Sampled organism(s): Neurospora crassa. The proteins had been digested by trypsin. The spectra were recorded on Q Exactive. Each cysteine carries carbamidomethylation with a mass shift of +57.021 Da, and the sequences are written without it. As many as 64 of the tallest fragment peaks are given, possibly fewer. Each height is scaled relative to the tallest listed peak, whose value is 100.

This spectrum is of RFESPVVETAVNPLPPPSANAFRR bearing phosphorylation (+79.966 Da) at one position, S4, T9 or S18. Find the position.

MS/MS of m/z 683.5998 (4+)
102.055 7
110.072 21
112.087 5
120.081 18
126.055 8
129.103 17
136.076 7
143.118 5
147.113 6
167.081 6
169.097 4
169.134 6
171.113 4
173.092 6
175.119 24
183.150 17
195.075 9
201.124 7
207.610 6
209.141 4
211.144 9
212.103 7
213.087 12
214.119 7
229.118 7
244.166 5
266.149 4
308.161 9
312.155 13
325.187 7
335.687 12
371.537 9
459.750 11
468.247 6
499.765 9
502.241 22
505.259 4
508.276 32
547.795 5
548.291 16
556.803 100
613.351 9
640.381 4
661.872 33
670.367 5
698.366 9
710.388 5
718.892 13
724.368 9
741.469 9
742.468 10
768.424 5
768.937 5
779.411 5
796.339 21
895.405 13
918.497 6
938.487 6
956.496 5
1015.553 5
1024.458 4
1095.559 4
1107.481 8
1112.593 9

The ion evidence from b6 at 796.339, b7 at 895.405 and b8 at 1024.458 matches a modified S4 and not a modification on T9. It is S4, and not S18, that fits y9(2+) at 508.276, y10(2+) at 556.803 and y12(2+) at 661.872. With the modification at S4, the peptide reads RFES[Phospho]PVVETAVNPLPPPSANAFRR.

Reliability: 99%
Fragment assignments: y1 = 175.119, y8 = 918.497, y8(2+) = 459.750, y9 = 1015.553, y9(2+) = 508.276, y10 = 1112.593, y10(2+) = 556.803, y10(3+) = 371.537, y11(2+) = 613.351, y12(2+) = 661.872, y13(2+) = 718.892, y14(2+) = 768.424, b6 = 796.339, b7 = 895.405, b8 = 1024.458, y9-NH3(2+) = 499.765, y10-H2O(2+) = 547.795, y10-NH3(2+) = 548.291, b4-H3PO4 = 502.241, b6-H3PO4 = 698.366, b9-H2O = 1107.481, int. AV-CO = 143.118, int. AV = 171.113, int. TA = 173.092, int. PL-CO = 183.150, int. VE-CO = 201.124, int. PL = 211.144, int. NP = 212.103, int. VN = 214.119, int. VE = 229.118, int. NPL = 325.187, immonium E = 102.055, immonium R-NH3 = 112.087, immonium F = 120.081